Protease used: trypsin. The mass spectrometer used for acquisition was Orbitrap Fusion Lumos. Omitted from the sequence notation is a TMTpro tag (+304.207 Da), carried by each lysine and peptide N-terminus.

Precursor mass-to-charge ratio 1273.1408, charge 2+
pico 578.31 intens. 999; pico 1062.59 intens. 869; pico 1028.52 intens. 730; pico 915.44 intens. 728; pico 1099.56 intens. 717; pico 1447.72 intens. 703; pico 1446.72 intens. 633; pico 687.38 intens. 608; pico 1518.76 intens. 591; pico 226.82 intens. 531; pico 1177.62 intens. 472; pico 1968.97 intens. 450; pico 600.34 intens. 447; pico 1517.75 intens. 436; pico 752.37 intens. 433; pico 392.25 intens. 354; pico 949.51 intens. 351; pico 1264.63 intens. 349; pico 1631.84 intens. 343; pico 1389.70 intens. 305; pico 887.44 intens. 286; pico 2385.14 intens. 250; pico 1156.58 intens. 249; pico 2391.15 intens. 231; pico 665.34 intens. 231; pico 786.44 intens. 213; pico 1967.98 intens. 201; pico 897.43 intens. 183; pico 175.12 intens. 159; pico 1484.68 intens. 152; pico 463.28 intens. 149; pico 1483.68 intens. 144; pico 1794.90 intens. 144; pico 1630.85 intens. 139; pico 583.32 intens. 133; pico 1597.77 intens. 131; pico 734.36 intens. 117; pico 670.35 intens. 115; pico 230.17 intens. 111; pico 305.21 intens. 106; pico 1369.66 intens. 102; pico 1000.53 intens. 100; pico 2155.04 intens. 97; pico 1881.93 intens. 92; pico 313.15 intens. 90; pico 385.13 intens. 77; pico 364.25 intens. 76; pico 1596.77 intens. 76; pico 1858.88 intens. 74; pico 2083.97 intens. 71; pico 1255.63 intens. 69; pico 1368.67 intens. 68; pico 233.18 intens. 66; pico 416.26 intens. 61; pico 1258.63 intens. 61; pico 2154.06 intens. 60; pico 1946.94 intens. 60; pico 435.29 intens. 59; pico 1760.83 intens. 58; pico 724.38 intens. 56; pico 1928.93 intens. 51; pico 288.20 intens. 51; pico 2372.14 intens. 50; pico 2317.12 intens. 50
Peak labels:
175.12 y1
288.20 y2
416.26 y3
600.34 y5
687.38 y6
786.44 y7
949.51 y8
1062.59 y9
1177.62 y10
1389.70 y12
1446.72 y13
1517.75 y14
1630.85 y15
1967.98 y18
392.25 b1
463.28 b2
578.31 b3
665.34 b4
752.37 b5
915.44 b6
1028.52 b7
1099.56 b8
1156.58 b9
1368.67 b11
1483.68 b12
1596.77 b13
583.32 y5-17
670.35 y6-17
734.36 b5-18
897.43 b6-18
364.25 a1
435.29 a2
724.38 a5
887.44 a6
1000.53 a7
1264.63 precursor-17^2
313.15 internal PSQ
385.13 internal GPDD
305.21 whole tag
1447.72 y13 iso1
1484.68 b12 iso1
1518.76 y14 iso1
1597.77 b13 iso1
1968.97 y18 iso1
Likeliest peptide: SADSSYLAGPDDIYVSPSQIR, 0.99
Theoretical neutral mass: 2544.2669 Da | Intensity explained: 84% | Cleavages seen: 18 of 20 | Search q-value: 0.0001 | Observed mass: 2544.267 Da | Residues the ladder does not order: P10-D11, P17-S18